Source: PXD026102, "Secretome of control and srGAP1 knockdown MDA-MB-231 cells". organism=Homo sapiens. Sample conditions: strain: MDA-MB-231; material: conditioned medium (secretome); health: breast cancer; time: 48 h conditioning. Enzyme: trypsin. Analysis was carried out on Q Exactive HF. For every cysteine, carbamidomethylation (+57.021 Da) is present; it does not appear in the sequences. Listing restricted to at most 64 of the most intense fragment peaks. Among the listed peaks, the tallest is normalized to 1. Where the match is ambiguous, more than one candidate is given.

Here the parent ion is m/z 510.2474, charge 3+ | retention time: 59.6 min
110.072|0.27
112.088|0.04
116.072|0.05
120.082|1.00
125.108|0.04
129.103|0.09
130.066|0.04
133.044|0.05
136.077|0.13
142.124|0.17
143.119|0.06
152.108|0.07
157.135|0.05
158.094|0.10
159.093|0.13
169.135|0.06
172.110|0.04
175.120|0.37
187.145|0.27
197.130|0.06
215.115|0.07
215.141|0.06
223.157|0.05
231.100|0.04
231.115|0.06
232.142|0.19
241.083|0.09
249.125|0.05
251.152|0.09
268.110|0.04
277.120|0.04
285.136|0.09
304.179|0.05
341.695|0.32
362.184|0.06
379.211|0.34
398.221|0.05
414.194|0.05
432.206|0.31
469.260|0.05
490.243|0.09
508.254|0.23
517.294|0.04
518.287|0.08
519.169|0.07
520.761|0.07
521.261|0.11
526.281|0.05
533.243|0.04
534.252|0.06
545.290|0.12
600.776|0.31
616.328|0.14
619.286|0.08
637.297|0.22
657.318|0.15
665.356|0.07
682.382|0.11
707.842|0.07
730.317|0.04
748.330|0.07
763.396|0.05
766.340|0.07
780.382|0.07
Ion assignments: 175.12 y1; 232.14 y2; 379.21 y3; 508.25 y4; 637.30 y5; 766.34 y6; 432.21 b3; 545.29 b4; 616.33 b5; 763.40 b6; 158.09 y1-NH3; 215.12 y2-NH3; 362.18 y3-NH3; 490.24 y4-H2O; 619.29 y5-H2O; 748.33 y6-H2O; 414.19 b3-H2O; 517.29 a4; 223.16 internal-HL-CO; 249.13 internal-FE-CO; 251.15 internal-HL; 277.12 internal-FE; 285.14 internal-FH; 398.22 internal-FHL; 469.26 internal-FHLA; 110.07 Imm-H; 112.09 Imm-R-NH3; 120.08 Imm-F
Sequence: FFHLAFEEEFGR, probable
Modifications: none
Elemental formula: C74H97N17O19
Calculated monoisotopic mass: 1527.7147 Da
Precursor error: +3.7 ppm
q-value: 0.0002
Protein match: Eukaryotic translation initiation factor 3 subunit I (EIF3I, Q13347)
Organism: Homo sapiens
Precursor neutral mass: 1527.720 Da